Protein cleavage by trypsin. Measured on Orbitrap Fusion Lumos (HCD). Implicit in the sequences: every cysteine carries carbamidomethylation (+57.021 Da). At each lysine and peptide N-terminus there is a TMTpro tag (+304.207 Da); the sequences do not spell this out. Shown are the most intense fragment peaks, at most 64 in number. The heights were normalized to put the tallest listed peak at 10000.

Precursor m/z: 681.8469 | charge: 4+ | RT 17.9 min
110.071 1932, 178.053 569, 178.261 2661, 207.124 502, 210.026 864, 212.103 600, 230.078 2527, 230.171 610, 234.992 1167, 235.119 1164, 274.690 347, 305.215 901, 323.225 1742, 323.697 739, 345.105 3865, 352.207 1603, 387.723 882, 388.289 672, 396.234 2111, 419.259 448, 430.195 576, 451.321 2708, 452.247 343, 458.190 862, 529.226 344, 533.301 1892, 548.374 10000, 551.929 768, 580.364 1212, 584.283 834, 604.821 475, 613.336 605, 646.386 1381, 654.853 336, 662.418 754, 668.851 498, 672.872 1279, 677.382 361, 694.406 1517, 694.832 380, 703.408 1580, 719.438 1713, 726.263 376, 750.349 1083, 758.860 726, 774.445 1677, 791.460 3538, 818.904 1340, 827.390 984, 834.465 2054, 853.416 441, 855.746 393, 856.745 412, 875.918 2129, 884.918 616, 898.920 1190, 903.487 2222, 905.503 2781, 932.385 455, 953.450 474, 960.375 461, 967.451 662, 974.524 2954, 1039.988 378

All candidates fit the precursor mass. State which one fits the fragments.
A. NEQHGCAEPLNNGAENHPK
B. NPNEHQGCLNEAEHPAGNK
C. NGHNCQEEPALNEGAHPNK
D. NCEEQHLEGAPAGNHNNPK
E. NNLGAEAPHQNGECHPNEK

Option E, NNLGAEAPHQNGECHPNEK.

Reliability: 90%
Ions assigned:
mz,ion
110.071,H immonium
207.124,PH-CO internal
212.103,PN internal
235.119,PH internal
305.215,tag ion
387.723,y4-NH3++
396.234,y4++
419.259,b1+
451.321,y1+
533.301,b2+
551.929,y11+++
580.364,y2+
584.283,y12+++
604.821,b9++
646.386,b3+
668.851,b10++
677.382,y3-NH3+
694.406,y3+
694.832,y9++
703.408,b4+
750.349,y10-NH3++
758.860,y10++
774.445,b5+
791.460,y4+
818.904,b13++
827.390,y11++
875.918,y12++
898.920,b14++
903.487,b6+
967.451,b15++
974.524,b7+
1039.988,y16++